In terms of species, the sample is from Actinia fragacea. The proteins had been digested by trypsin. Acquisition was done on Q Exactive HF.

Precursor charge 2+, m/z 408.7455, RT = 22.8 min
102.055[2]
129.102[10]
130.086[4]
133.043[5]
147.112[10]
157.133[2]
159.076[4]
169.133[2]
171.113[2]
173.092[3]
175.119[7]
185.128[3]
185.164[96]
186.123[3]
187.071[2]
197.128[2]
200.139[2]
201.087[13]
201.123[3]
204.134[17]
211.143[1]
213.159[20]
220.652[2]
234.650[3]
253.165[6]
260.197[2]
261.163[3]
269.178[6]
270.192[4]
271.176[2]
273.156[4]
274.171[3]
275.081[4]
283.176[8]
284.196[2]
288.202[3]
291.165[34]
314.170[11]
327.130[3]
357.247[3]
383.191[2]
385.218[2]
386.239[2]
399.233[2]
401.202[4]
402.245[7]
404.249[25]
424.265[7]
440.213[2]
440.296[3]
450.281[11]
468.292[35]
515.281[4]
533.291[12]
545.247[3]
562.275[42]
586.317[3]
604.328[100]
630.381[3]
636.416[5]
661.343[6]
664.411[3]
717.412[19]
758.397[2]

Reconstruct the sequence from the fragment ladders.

The precursor appears at m/z 408.7455 with charge 2+; its neutral mass is 815.476 Da.

y ladder, read from the C-terminal end, beginning with water plus a proton (19.018):
y1 147.112: +128.094 = K
y2 204.134: +57.022 = G
y3 291.165: +87.031 = S
y4 404.249: +113.084 = L/I
y5 533.291: +129.042 = E
y6 604.328: +71.037 = A
y7 717.412: +113.084 = L/I
What remains between the final y ion and the whole peptide (MH+)? 99.07 = V

With a proton (1.007) as the starting point, the b ladder from the N-terminus reads:
b2 213.159: +212.152 = a gap that may be L/I + V (this step gives no order)
b3 284.196: +71.037 = A

Sequence matched: VIAELSGK (theoretical mass 815.475 Da). Caveat: nothing in these steps tells L from I.

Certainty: 0.99
Peak labels: y1 (147.112) | y2 (204.134) | y3 (291.165) | y4 (404.249) | y5 (533.291) | y6 (604.328) | y7 (717.412) | b2 (213.159) | b3 (284.196) | y1-18 (129.102) | y1-17 (130.086) | y2-18 (186.123) | y3-18 (273.156) | y4-18 (386.239) | y5-18 (515.281) | y6-18 (586.317) | a2 (185.164) | IA-28 internal (157.133) | AE-28 internal (173.092) | IA internal (185.128) | AE internal (201.087) | LS internal (201.123) | IAE internal (314.170) | AELS internal (401.202) | imm E (102.055)